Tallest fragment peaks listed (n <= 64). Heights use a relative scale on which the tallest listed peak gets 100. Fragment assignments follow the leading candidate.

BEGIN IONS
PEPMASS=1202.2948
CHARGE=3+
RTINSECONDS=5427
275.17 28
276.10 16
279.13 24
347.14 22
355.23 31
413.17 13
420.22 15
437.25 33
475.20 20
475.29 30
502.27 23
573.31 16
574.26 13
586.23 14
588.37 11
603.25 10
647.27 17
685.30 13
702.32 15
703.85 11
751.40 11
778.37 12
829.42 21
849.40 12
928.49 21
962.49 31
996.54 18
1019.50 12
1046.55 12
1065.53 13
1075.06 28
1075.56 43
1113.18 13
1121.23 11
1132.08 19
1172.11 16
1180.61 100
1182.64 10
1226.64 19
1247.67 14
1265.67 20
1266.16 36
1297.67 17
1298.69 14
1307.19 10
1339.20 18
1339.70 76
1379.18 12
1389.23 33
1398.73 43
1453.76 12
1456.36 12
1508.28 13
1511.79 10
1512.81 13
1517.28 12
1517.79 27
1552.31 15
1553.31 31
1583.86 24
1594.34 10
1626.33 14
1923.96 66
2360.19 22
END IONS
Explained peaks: [(275.17, "y3 +GAK"), (475.29, "y5 +SI"), (588.37, "y6 +L"), (996.54, "y9 +NFF"), (1226.64, "y11 +TE"), (1297.67, "y12 +A"), (1398.73, "y13 +T"), (1511.79, "y14 +I"), (1923.96, "y18"), (962.49, "y18(2+)"), (1075.06, "y20(2+) +PK"), (1132.08, "y21(2+) +N"), (2360.19, "y22 +P"), (1180.61, "y22(2+)"), (1265.67, "y24(2+) +GI"), (1339.20, "y25(2+) +F"), (1552.31, "y29(2+)"), (355.23, "b3 +LIQ"), (502.27, "b4 +M(ox)"), (573.31, "b5 +A"), (829.42, "b7 +QQ"), (928.49, "b8 +V"), (1075.56, "b9 +F"), (1172.11, "y22-NH3(2+)"), (1508.28, "y28-NH3(2+)"), (276.10, "internal QM(ox)"), (347.14, "internal QM(ox)A"), (413.17, "internal PEDA"), (437.25, "internal PNPK"), (475.20, "internal QM(ox)AQ"), (1266.16, "y24(2+) 13C"), (1512.81, "y14 13C")]
Peptide call: LIQM(ox)AQQVFGIPNPKPEDAITATENFFLSIGAK, 0.99
Mods: oxidation on M4
Share of listed intensity explained: 61%
Measured neutral mass: 3603.863 Da

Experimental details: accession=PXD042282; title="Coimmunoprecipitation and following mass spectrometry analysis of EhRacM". Organism: Entamoeba histolytica HM-1:IMSS. Conditions of this sample: strain: HM-1:IMSS; material: trophozoites; genotype: empty vector (pEhEx-HA mock); treatment: DSP crosslinking; medium: BIS medium; extract: anti-HA co-immunoprecipitation eluate. The proteins had been digested by trypsin. Instrument used: Orbitrap Fusion Lumos.